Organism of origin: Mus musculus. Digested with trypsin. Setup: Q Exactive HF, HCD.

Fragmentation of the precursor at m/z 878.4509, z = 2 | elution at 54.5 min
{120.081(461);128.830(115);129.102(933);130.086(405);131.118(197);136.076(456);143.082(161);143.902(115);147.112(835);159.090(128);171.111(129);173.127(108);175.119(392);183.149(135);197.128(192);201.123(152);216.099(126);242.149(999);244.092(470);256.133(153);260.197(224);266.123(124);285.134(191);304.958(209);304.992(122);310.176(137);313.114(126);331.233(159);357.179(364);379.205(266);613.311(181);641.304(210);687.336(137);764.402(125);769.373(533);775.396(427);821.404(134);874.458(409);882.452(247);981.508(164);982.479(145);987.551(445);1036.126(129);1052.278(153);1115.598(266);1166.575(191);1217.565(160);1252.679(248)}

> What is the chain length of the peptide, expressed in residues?
15 amino acid residues.

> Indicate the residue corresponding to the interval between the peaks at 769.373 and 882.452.
The spacing comes out at 113.079. That corresponds to leucine or isoleucine (L/I), residue mass 113.084.

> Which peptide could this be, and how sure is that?
LQDFHQLVNENSALK (prob. 99%)

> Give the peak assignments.
242.149 = b2 | 129.102 = y1-H2O | 147.112 = y1 | 769.373 = b6 | 244.092 = int. QD | 120.081 = imm(F) | 987.551 = y9 | 775.396 = y7 | 874.458 = y8 | 130.086 = y1-NH3 | 357.179 = b3 | 1115.598 = y10 | 1252.679 = y11 | 882.452 = b7 | 260.197 = y2 | 641.304 = b5 | 285.134 = int. FH | 613.311 = a5 | 981.508 = b8 | 331.233 = y3 | 216.099 = int. QD-CO | 266.123 = int. HQ

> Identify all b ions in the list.
b2, b3, b5, b6, b7 and b8.

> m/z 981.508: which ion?
The signal at m/z 981.508 corresponds to b8, namely the first 8 residues (LQDFHQLV), charge 1+.